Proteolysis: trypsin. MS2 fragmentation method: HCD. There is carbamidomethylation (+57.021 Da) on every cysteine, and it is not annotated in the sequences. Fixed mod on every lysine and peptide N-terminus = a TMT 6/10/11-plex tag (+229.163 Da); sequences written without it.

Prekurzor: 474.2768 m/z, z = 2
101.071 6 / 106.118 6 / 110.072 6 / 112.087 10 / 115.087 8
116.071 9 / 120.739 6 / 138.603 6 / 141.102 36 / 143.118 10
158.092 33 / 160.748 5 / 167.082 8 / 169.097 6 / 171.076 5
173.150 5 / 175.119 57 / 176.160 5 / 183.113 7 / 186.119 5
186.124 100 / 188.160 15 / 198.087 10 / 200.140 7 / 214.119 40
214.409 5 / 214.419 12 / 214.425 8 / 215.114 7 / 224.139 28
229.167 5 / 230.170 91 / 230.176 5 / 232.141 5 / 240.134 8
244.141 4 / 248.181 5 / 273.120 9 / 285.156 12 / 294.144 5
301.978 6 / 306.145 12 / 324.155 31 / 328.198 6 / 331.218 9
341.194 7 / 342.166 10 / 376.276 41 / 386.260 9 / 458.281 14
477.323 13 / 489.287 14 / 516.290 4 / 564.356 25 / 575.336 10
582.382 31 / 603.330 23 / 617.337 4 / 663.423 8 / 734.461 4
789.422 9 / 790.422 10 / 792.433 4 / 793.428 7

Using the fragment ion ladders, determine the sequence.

The 2+ precursor ion, m/z 474.2768, has neutral mass 946.539 Da.

y ions read from the C-terminal end; the starting point is water plus a proton (19.018):
y1 175.119: +156.101 = R
y2 232.141: +57.022 = G
y 516.290: +284.149 = tentatively Q + R, order unknown
y 617.337: +101.047 = T
Subtracting the last y ion from MH+: 330.21 = T with the terminal +229.16

b ions, from the N-terminus, starting at a proton (1.007):
b1 331.218: +330.211 = T with the terminal +229.16
b3 489.287: +158.069 = tentatively A + S, or G + T, order unknown
b4 603.330: +114.043 = N
From the end of the b ladder to the whole peptide (MH+, less water): 326.21 = unidentified residues

Joining the ladders at b 489.287 and y 516.290: 57.02 = G
Joining the ladders at b 603.330 and y 232.141: 113.08 = L/I

It matches TTGNLGR, which is 946.540 Da by calculation. The steps do not tell L from I, so the letters chosen there are not shown by the ladders.

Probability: 98%
Fragment annotation: 112.087: imm(R-NH3), 158.092: y1-NH3, 175.119: y1, 215.114: y2-NH3, 230.170: whole tag, 232.141: y2, 328.198: y3-NH3, 331.218: b1, 489.287: b3, 516.290: y5, 575.336: a4, 603.330: b4, 617.337: y6